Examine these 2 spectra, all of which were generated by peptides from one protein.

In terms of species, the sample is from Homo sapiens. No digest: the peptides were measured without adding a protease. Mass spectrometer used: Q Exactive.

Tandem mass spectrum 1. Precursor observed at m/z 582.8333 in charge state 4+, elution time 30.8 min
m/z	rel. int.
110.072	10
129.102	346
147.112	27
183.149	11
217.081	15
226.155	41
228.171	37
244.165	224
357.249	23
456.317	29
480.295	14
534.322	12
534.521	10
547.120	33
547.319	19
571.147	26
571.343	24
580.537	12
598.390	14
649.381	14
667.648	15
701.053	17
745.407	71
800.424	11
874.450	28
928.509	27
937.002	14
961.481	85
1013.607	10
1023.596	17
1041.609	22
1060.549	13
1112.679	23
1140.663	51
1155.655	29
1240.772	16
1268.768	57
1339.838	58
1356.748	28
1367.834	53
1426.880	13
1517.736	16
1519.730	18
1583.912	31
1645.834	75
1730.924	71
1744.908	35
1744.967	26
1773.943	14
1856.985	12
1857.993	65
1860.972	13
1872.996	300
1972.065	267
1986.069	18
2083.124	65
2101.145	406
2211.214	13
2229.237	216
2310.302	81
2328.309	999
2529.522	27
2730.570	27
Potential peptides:
1. VKKIETRDGKLVSESSDVLPK	0.99
Fragment assignments: 147.112 is y1, 244.165 is y2, 357.249 is y3, 456.317 is y4, 571.343 is y5, 745.407 is y7, 874.450 is y8, 961.481 is y9, 1060.549 is y10, 1730.924 is y16, 2101.145 is y19, 701.053 is y19³⁺, 2229.237 is y20, 228.171 is b2, 598.390 is b5, 1268.768 is b11, 1367.834 is b12, 1583.912 is b14, 1872.996 is b17, 937.002 is b17²⁺, 1972.065 is b18, 129.102 is y1-H2O, 226.155 is y2-H2O, 2083.124 is y19-H2O, 2211.214 is y20-H2O, 1240.772 is a11, 1339.838 is a12, 2328.309 is parent, 217.081 is int. SE

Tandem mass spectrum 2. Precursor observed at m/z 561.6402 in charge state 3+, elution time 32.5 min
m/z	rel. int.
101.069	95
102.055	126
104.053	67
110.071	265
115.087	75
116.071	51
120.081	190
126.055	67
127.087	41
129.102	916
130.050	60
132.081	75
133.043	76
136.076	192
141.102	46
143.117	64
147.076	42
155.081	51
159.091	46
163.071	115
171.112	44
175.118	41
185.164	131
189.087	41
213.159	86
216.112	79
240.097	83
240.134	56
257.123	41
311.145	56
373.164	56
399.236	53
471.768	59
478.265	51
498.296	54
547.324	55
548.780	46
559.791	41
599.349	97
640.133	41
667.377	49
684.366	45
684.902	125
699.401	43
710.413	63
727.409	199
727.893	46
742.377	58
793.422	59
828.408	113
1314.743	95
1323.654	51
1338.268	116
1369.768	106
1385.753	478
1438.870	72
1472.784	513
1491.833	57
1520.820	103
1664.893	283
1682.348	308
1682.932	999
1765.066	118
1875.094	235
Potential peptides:
1. [Acetyl]-SIRVTQKSYKVSTSG	0.99
Fragment assignments: 163.071 is y2, 828.408 is y8, 130.050 is b1, 399.236 is b3, 498.296 is b4, 599.349 is b5, 727.409 is b6, 471.768 is b8²⁺, 1520.820 is b13, 1314.743 is b11-H2O, 102.055 is a1, 101.069 is immonium Q, 136.076 is immonium Y

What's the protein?
Keratin, type II cytoskeletal 8 (KRT8, P05787).

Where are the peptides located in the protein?
SIRVTQKSYKVSTSG (2-16), VKKIETRDGKLVSESSDVLPK (463-483).

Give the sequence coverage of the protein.
The peptides include 36 of the 483 residues of the protein (7%).